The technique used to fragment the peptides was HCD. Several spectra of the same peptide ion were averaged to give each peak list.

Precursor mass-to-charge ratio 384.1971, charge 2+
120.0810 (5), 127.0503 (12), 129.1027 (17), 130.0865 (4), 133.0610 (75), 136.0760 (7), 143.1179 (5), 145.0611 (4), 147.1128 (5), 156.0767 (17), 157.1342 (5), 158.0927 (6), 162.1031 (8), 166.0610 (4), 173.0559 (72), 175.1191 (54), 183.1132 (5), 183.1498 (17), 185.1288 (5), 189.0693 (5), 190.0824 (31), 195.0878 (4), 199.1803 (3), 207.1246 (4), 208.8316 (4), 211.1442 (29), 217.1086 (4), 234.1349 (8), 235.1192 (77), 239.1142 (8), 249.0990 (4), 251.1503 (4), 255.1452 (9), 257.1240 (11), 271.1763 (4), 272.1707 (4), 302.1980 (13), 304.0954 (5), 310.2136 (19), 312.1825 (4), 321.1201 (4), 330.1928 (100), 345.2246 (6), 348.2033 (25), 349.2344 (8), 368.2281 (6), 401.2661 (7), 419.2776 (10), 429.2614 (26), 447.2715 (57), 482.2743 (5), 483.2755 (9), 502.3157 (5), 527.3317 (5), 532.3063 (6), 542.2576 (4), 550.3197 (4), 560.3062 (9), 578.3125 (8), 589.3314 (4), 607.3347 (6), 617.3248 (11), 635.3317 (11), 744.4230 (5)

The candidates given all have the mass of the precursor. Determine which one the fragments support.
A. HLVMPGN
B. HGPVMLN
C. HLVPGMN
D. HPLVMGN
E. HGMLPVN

D. How many b and y ions match? 5 for A, 3 for B, 5 for C, 8 for D and 3 for E.

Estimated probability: 98%
Fragment annotation: 133.06 y1, 173.06 y2-NH3, 183.15 internal-PL-CO, 189.07 internal-MG, 190.08 y2, 207.12 a2, 211.14 internal-PL, 217.11 b2-H2O, 235.12 b2, 304.10 y3-NH3, 310.21 internal-PLV, 321.12 y3, 330.19 b3-H2O, 348.20 b3, 419.28 a4, 429.26 b4-H2O, 447.27 b4, 550.32 a5, 560.31 b5-H2O, 578.31 b5, 607.33 a6, 617.32 b6-H2O, 635.33 b6